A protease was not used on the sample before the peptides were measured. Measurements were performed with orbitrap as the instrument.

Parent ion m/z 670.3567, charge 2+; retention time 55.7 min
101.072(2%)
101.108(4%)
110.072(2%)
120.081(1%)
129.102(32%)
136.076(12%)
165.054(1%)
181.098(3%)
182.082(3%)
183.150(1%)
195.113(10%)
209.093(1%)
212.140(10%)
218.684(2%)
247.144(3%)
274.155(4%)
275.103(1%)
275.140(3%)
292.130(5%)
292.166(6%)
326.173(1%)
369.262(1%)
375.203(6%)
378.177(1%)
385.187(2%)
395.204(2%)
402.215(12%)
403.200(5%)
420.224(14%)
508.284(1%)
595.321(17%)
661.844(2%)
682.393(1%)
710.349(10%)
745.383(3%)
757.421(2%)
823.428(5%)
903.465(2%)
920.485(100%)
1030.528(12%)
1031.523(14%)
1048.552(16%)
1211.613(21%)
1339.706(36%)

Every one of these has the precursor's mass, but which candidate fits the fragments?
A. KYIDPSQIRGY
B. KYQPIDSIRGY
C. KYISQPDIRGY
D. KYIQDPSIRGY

KYQPIDSIRGY, candidate B.

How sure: very high, 99%
Fragment ions: 182.082 (y1+), 395.204 (y3+), 508.284 (y4+), 595.321 (y5+), 710.349 (y6+), 823.428 (y7+), 920.485 (y8+), 1048.552 (y9+), 1211.613 (y10+), 292.166 (b2+), 420.224 (b3+), 745.383 (b6+), 378.177 (y3-NH3+), 903.465 (y8-NH3+), 1030.528 (y9-H2O+), 1031.523 (y9-NH3+), 274.155 (b2-H2O+), 275.140 (b2-NH3+), 402.215 (b3-H2O+), 403.200 (b3-NH3+), 101.108 (a1+), 661.844 (precursor-NH3++), 1339.706 (precursor+), 292.130 (internal-YQ), 326.173 (internal-PID), 682.393 (internal-PIDSIR), 101.072 (Q immonium), 136.076 (Y immonium)